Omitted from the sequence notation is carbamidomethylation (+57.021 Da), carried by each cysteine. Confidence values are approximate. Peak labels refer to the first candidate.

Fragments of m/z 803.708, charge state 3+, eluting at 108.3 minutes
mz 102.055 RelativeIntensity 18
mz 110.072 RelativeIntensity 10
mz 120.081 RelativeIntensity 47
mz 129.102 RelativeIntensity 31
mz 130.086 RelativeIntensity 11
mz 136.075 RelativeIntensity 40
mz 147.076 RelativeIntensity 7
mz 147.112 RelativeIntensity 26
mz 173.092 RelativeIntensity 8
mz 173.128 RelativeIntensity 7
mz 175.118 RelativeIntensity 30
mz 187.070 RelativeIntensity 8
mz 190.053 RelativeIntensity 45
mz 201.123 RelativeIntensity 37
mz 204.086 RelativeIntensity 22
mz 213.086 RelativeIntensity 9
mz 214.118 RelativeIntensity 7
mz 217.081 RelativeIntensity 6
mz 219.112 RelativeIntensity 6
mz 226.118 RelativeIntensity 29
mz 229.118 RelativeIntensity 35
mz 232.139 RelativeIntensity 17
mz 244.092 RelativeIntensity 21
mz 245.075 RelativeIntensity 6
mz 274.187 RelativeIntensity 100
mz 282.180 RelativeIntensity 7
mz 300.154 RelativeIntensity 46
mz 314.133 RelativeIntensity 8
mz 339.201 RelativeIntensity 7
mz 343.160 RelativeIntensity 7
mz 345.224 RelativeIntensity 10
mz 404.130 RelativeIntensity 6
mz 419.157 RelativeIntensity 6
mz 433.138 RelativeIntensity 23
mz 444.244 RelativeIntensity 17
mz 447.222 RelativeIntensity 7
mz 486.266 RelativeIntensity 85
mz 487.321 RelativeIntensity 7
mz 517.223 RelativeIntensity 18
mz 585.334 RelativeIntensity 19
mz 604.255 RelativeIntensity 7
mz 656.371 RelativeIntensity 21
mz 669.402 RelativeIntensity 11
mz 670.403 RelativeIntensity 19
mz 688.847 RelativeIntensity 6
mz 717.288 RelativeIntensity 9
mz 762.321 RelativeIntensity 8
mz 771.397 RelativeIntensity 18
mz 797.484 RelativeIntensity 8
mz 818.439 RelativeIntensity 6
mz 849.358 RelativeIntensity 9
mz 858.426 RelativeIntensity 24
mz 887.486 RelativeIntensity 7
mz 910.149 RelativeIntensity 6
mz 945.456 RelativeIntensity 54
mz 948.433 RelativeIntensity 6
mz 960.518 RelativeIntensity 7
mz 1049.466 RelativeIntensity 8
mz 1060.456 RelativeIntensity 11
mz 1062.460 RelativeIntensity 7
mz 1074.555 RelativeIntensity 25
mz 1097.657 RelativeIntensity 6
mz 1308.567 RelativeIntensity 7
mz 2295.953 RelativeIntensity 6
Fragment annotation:
- y_1, 175.118
- y_2, 274.187
- y_4, 486.266
- y_5, 585.334
- y_6, 656.371
- y_7, 771.397
- y_8, 858.426
- y_9, 945.456
- b_6, 517.223
- b_7, 604.255
- int AEV, 300.154
- int PDT, 314.133
- imm. E, 102.055
- imm. F, 120.081
Top candidate: GSSDAVSPDTFTAEVSSDAVPDVR, 90%
Elemental formula: C100H157N27O42 | Intensity explained: 43% | Bonds covered: 10 of 23 | Species: Homo sapiens | Measured neutral mass: 2408.102 Da | Stretches of unproven order: G1-V6, P8-V15, P21-D22

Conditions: Derived from Homo sapiens. Proteolytic enzyme: trypsin. The fragmentation method was HCD.